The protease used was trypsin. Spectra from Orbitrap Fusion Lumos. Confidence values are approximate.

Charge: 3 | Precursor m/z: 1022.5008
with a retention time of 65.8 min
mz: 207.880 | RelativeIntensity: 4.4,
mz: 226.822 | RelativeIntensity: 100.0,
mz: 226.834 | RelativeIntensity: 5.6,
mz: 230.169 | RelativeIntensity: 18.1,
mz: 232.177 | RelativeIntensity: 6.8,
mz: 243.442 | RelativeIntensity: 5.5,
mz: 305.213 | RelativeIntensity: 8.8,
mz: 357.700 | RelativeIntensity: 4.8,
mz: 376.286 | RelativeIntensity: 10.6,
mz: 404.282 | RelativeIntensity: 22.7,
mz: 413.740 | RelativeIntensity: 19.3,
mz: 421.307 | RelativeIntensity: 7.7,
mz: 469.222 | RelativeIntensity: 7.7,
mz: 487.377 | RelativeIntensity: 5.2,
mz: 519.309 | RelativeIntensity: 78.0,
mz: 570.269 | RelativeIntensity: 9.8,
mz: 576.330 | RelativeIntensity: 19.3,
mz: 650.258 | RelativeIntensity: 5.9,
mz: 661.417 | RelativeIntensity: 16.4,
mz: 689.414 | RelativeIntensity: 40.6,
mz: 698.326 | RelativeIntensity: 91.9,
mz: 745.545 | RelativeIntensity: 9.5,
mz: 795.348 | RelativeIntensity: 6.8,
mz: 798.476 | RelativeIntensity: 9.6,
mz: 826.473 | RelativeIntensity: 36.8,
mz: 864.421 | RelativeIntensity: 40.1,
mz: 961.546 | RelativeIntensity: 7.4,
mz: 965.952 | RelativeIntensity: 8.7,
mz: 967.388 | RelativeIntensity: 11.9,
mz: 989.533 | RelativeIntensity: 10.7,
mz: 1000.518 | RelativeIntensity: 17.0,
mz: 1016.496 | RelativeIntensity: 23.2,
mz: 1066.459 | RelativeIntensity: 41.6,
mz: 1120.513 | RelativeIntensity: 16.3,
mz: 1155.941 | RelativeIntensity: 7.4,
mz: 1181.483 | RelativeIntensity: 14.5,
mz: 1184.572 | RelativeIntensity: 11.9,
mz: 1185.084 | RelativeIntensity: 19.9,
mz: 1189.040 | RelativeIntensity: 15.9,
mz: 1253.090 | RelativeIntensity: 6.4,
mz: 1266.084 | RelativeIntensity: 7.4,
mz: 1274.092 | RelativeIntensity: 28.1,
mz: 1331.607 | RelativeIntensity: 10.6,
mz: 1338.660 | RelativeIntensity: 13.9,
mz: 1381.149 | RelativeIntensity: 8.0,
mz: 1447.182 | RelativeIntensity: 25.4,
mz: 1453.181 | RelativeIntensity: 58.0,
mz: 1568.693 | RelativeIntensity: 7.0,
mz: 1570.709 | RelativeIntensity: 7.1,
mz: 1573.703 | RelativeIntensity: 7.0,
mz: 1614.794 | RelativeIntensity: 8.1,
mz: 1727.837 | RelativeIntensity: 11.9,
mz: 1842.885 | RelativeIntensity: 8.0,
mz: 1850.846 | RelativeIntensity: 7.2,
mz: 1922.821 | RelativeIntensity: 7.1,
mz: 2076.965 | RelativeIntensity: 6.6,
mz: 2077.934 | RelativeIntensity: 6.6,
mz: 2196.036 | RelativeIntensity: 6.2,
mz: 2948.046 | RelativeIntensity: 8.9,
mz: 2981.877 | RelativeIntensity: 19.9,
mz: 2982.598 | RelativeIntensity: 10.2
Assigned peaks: {"469.22": "y3+ +YMR", "570.27": "y4+ +T", "698.33": "y5+ +Q", "795.35": "y6+ +D(-h2o)", "967.39": "y8+ +DG", "1066.46": "y9+ +V", "1181.48": "y10+ +D", "1727.84": "y12+ +NK(tmtpro)", "864.42": "y12++", "2076.97": "y15+ +FSD", "1120.51": "y16++ +Y", "1189.04": "y17++ +H", "1274.09": "y19++ +GL", "1331.61": "y20++ +D", "404.28": "b1+ +(tmtpro)-V", "519.31": "b2+ +D", "576.33": "b3+ +G", "689.41": "b4+ +L", "826.47": "b5+ +H", "413.74": "b5++", "989.53": "b6+ +Y", "1338.66": "b9+ +FSD", "1000.52": "b12++ +NK(tmtpro)D", "1184.57": "b16++", "376.29": "a1+", "661.42": "a4+", "798.48": "a5+", "961.55": "a6+", "1016.50": "precursor-H2O+++", "305.21": "tag ion", "1185.08": "b16++ iso1"}
Assignment: (tmtpro)-VDGLHYFSDNK(tmtpro)DVDGD(-h2o)QTYMR, probability 75% / (tmtpro)-VDGLHYFSDNK(tmtpro)DVD(-h2o)GDQTYMR, probability 15%
Observed mass: 3064.481 Da